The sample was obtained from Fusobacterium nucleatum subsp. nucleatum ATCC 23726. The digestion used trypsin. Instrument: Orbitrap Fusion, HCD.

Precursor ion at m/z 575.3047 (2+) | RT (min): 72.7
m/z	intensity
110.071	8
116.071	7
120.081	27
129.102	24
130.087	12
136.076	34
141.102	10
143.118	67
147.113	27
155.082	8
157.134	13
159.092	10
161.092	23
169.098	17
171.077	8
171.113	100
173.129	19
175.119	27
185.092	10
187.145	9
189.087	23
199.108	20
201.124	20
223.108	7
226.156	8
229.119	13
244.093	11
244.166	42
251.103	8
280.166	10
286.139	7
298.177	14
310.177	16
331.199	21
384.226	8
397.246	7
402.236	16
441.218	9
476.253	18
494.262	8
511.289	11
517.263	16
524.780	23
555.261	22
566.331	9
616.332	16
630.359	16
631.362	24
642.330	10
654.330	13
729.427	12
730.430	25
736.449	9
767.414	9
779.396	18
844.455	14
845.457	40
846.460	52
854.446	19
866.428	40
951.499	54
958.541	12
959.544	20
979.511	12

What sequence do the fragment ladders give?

With a charge of 2+, the precursor at m/z 575.3047 amounts to 1148.595 Da as a neutral molecule.

y-ion ladder, read starting at the C-terminus, from H2O plus a proton (19.018):
y1 147.113: +128.095 = K
y2 310.177: +163.064 = Y
y3 441.218: +131.041 = M
y4 555.261: +114.043 = N
y5 654.330: +99.069 = V
y6 767.414: +113.084 = L/I
y7 854.446: +87.032 = S
y8 951.499: +97.053 = P
Last y ion to MH+: 198.10 = possibly P + T

Reading, N- to C-terminus: [198.10]PSLVNMYK (unresolved stretches are given as masses). Each L may be isoleucine.

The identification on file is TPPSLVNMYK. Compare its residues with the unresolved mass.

The gap of 198.10 is TP, calculated 198.100.
Calculated mass 1148.590 Da; observed 1148.595 Da.

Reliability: confident
Matched peaks: y(1) 147.113, y(2) 310.177, y(3) 441.218, y(4) 555.261, y(5) 654.330, y(6) 767.414, y(7) 854.446, y(8) 951.499, y(8) 2+ 476.253, y(9) 2+ 524.780, b(2) 199.108, y(1)-H2O 129.102, y(1)-NH3 130.087, a(2) 171.113, PSL-H2O internal 280.166, PSL internal 298.177, PSLV internal 397.246, PSLVN internal 511.289, PSLVNM internal 642.330, imm(Y) 136.076
Apparently also in the isolation window: GIISYVDASPK, charge 2, m/z 575.31; its peaks: y(2) 244.166, y(3) 331.199, y(4) 402.236, y(5) 517.263, y(6) 616.332, y(7) 779.396, y(8) 866.428, y(9) 979.511